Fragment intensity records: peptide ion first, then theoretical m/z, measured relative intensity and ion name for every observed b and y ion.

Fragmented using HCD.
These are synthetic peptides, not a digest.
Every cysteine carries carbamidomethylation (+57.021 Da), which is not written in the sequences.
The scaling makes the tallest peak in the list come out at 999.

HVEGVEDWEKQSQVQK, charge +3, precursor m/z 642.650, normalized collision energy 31
147.113 999 y1
212.103 104 b4^2
237.135 824 b2
275.171 241 y2
366.177 195 b3
374.240 178 y3
423.246 110 y7^2
487.767 109 y8^2
522.267 323 b5
580.807 269 y9^2
589.330 302 y5
638.320 111 y10^2
651.310 252 b6
669.310 84 b11^2
702.841 131 y11^2
712.826 88 b12^2
717.389 382 y6
766.337 671 b7
776.855 201 b13^2
780.886 227 y13^2
845.408 833 y14^2
894.942 243 y15^2
952.416 341 b8
974.527 219 y8
1081.458 414 b9
1209.553 131 b10

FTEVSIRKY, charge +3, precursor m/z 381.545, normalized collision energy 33
182.081 47 y1
249.123 30 b2
290.184 13 y4^2
310.176 47 y2
333.700 105 y5^2
378.166 4 b3
383.235 120 y6^2
447.756 47 y7^2
466.277 124 y3
498.280 56 y8^2
579.361 139 y4
666.393 999 y5
765.462 641 y6
894.504 67 y7

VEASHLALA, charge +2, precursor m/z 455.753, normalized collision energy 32
203.139 395 y2
229.118 815 b2
262.627 69 b5^2
274.176 18 y3
300.155 32 b3
319.169 365 b6^2
354.687 242 b7^2
387.260 15 y4
524.246 429 b5
524.319 108 y5
611.351 99 y6
637.330 473 b6
682.388 379 y7
708.367 999 b7
811.431 385 y8
821.452 101 b8

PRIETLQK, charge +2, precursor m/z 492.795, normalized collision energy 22
147.113 606 y1
275.171 210 y2
419.743 393 b7^2
489.303 182 y4
496.288 284 b4
597.336 171 b5
710.420 730 b6
731.430 197 y6
838.478 999 b7

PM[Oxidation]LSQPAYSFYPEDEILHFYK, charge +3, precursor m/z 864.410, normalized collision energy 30
147.113 60 y1
245.095 187 b2
310.176 101 y2
358.180 149 b3
457.245 118 y3
573.270 508 b5
594.303 256 y4
645.822 503 y10^2
707.388 156 y5
727.354 46 y11^2
741.360 341 b7
820.472 58 y6
904.423 67 b8
949.514 51 y7
991.455 127 b9
1064.541 136 y8
1138.524 123 b10
1193.584 170 y9
1290.636 999 y10
1453.700 104 y11

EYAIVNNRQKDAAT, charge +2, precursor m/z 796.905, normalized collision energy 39
120.066 59 y1
191.103 37 y2
293.113 999 b2
364.150 651 b3
477.234 45 b4
505.262 44 y5
509.257 8 y9^2
558.791 14 y10^2
633.320 13 y6
666.339 23 b11^2
701.857 7 b12^2
737.376 5 b13^2
789.421 38 y7
903.464 65 y8
960.490 27 b8
1017.507 245 y9
1088.548 20 b9
1116.576 307 y10
1216.643 16 b10
1229.660 95 y11
1300.697 118 y12
1331.670 19 b11

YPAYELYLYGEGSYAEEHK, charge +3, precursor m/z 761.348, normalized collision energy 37
147.113 149 y1
207.111 139 y3^2
261.123 189 b2
284.172 785 y2
332.160 529 b3
388.682 69 y6^2
413.214 245 y3
460.709 55 y8^2
495.224 73 b4
542.257 370 y4
553.741 52 y10^2
613.294 674 y5
624.266 235 b5
635.273 42 y11^2
737.350 999 b6
776.357 314 y6
863.389 208 y7
900.414 367 b7
920.411 603 y8
1013.498 185 b8
1049.453 137 y9
1106.475 593 y10
1176.561 23 b9
1269.538 255 y11
1382.622 63 y12
1545.686 26 y13

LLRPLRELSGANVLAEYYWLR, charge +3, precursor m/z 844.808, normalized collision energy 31
175.119 999 y1
227.175 156 b2
288.203 118 y2
375.261 122 b6^2
383.277 222 b3
603.870 170 b11^2
637.346 195 y4
660.891 263 b12^2
710.425 213 b13^2
766.967 221 b14^2
800.409 432 y5
867.007 478 b16^2
929.452 390 y6
948.539 348 b17^2
1000.489 732 y7
1030.070 245 b18^2
1075.573 555 y18^2
1113.573 567 y8
1123.110 139 b19^2
1179.652 294 b20^2

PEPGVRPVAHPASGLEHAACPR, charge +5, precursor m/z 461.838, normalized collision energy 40
175.119 488 y1
227.103 343 b2
272.172 322 y2
356.171 305 y6^2
420.693 71 y7^2
432.202 195 y3
452.256 36 b9^2
503.239 724 y4
520.785 110 b10^2
549.261 210 y10^2
569.312 33 b11^2
574.277 999 y5
584.780 183 y11^2
633.306 124 y12^2
636.346 59 b6
676.857 40 b14^2
711.336 404 y6
840.378 162 y7
903.505 131 b9
1010.484 53 y9
1097.516 74 y10

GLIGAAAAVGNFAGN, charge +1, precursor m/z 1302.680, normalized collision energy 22
408.188 17 y4
412.255 26 b5
483.293 66 b6
522.231 10 y5
554.330 174 b7
579.252 82 y6
625.367 474 b8
678.321 433 y7
724.435 999 b9
749.358 425 y8
781.457 183 b10
820.395 282 y9
891.432 152 y10
895.500 223 b11
962.469 41 y11
1019.490 240 y12
1042.568 668 b12
1113.605 559 b13
1132.575 88 y13
1170.627 281 b14